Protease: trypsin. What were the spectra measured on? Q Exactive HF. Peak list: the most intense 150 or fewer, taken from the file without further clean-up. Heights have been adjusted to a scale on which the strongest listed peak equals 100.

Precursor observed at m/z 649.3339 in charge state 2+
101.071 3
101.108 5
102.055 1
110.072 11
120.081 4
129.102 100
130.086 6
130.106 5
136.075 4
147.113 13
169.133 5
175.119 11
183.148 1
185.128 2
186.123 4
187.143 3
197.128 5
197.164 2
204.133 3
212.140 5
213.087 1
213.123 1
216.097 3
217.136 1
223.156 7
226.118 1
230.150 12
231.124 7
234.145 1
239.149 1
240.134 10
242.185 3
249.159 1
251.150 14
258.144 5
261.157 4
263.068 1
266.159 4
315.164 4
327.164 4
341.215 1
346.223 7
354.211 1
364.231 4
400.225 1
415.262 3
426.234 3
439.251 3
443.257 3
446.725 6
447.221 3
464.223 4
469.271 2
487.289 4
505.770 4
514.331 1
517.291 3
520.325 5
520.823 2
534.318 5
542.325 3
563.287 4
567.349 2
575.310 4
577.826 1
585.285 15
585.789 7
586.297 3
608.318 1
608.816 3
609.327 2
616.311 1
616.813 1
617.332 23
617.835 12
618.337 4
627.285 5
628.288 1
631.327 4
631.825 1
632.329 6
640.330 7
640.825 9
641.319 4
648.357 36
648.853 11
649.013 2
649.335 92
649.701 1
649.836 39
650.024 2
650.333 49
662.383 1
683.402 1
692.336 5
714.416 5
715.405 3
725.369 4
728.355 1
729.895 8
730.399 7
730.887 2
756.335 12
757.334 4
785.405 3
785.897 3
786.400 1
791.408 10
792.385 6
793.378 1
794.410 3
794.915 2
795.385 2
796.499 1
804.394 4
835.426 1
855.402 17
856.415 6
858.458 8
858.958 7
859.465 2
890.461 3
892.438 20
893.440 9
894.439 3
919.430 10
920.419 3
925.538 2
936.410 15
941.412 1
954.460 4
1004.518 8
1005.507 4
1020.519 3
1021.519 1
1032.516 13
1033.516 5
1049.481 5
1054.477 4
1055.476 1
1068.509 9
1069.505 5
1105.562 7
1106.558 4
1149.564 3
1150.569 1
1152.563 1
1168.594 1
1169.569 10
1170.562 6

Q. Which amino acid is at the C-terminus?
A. That is arginine (R).

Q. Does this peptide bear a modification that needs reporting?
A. Yes: oxidation on M9.

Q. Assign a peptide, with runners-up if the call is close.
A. KTNVVEYAM(+15.99)AR, probability 99%

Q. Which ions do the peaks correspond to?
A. y1 = 175.119 | y4 = 464.223 | y5 = 627.285 | y6 = 756.335 | y7 = 855.402 | y8 = 954.460 | y9 = 1068.509 | y10 = 1169.569 | y10^2 = 585.285 | b2 = 230.150 | b4 = 443.257 | b5 = 542.325 | y6-64 = 692.336 | y7-64 = 791.408 | y9-64 = 1004.518 | y10-64 = 1105.562 | b2-18 = 212.140 | b2-17 = 213.123 | b3-17 = 327.164 | b4-17 = 426.234 | a1 = 101.108 | a4 = 415.262 | a5 = 514.331 | precursor-64^2 = 617.332 | precursor-18^2 = 640.330 | precursor-17^2 = 640.825 | int. TNV = 315.164 | imm E = 102.055 | imm Y = 136.075 | y10^2 13C = 585.789 | precursor-64^2 13C = 617.835 | precursor-64^2 13C2 = 618.337 | y5 13C = 628.288 | y6 13C = 757.334 | y9 13C = 1069.505 | y10-64 13C = 1106.558
Probably co-isolated: TKKEPVIEKPYDEQLK (3+), giving y1 = 147.113 | b4 = 487.289 | b6 = 683.402 | y6 = 795.385 | y7 = 892.438 | b8 = 925.538